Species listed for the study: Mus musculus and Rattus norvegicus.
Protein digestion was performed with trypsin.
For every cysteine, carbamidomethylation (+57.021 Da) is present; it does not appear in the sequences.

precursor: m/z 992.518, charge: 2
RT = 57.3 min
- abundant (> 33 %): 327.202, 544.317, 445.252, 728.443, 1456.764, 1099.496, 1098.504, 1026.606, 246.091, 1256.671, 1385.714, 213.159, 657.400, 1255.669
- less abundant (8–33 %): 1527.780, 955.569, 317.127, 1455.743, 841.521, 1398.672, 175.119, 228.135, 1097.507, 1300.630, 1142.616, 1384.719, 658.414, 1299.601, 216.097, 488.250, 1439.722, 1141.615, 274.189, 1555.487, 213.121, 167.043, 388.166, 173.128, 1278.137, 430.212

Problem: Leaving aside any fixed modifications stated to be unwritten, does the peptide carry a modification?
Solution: The answer is no.

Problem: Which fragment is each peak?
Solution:
175.119	y1+
274.189	y2+
445.252	y4+
544.317	y5+
657.400	y6+
728.443	y7+
841.521	y8+
955.569	y9+
1026.606	y10+
1141.615	y11+
1255.669	y12+
1384.719	y13+
1455.743	y14+
213.159	b2+
327.202	b3+
228.135	LN internal
246.091	NM internal
317.127	NMA internal
388.166	NMAA internal
430.212	LNMA internal
1142.616	y11+ M+1
1256.671	y12+ M+1

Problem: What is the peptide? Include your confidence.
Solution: VLNMAAENDANIAIVGNVR (0.99)

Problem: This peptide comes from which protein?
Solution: Neurexin-1 (Nrxn1, Q9CS84, Mus musculus), residues 1314 to 1332 (shared; other genes: 1).

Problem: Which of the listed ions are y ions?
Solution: y1, y2, y4, y5, y6, y7, y8, y9, y10, y11, y12, y13 and y14.

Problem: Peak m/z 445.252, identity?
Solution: Ion: y4+. m/z: 445.252. Corresponds to the last 4 residues (GNVR), charge 1+.